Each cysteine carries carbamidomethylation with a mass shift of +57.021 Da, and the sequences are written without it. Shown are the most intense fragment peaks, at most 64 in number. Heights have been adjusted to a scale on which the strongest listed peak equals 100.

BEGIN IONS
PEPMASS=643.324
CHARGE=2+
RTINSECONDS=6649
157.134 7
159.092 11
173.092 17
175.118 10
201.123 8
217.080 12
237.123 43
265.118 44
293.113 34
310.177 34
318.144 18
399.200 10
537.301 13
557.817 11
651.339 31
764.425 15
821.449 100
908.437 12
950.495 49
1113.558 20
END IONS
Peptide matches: {"ATYEGLNNLYK": 0.99}
Elemental formula: C58H88N14O19
Calculated monoisotopic mass: 1284.6350 Da
Share of listed intensity explained: 86%
Bonds covered: 7 of 10
Interpreted peaks:
173.092  b2
237.123  int(TY-CO)
265.118  int(TY)
293.113  int(YE)
310.177  y2
318.144  b3-H2O
399.200  int(GLNN)
537.301  y4
651.339  y5
764.425  y6
821.449  y7
950.495  y8
1113.558  y9

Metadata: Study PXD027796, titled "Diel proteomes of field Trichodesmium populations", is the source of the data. Sample details: organism: Trichodesmium; material: colonies of mixed morphology; setting: open ocean surface, subtropical Atlantic; extract: SDS protein extract, tryptic digest. The digestion used trypsin. Acquisition instrument: Q Exactive HF.